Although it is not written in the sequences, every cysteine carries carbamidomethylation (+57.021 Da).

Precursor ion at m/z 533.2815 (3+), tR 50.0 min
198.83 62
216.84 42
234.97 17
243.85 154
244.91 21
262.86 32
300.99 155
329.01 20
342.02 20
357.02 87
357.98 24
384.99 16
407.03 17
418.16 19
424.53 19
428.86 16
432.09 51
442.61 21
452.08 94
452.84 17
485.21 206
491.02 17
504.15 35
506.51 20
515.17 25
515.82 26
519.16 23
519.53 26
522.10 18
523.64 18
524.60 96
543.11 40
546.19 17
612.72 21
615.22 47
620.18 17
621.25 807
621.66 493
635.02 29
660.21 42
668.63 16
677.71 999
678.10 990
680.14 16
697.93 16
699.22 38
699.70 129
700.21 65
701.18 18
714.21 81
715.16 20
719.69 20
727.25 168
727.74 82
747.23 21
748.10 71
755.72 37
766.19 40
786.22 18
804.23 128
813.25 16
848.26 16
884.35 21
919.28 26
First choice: SGVLWNQVVTETHK [firm]
Modifications: none | Theoretical neutral mass: 1596.8260 Da | Precursor mass error: -2.1 ppm | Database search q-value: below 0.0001 | Observed mass: 1596.823 Da
Matched peaks:
m/z 677.71: y11^2+
m/z 621.25: y10^2+
m/z 485.21: y12^3+
m/z 727.25: y12^2+
m/z 243.85: b3
m/z 452.08: y11^3+
m/z 357.02: b4
m/z 714.21: y6
m/z 615.22: y5
m/z 543.11: b5
m/z 755.72: y13^2+
m/z 515.17: a5
m/z 357.98: b4 iso1
m/z 519.16: y9-18^2+
m/z 442.61: b8^2+
m/z 884.35: b8
m/z 715.16: y6 iso1
m/z 813.25: y7

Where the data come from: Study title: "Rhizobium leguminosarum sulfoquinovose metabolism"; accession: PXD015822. Sample species: Rhizobium cf. leguminosarum. Sample conditions: material: whole cell lysate; treatment: sulfoquinovose. Enzyme used for proteolysis: trypsin. The fragmentation method was CID, and the measurements were made on LTQ Orbitrap Elite. Low-resolution MS/MS; allow 0.5 m/z on fragment masses.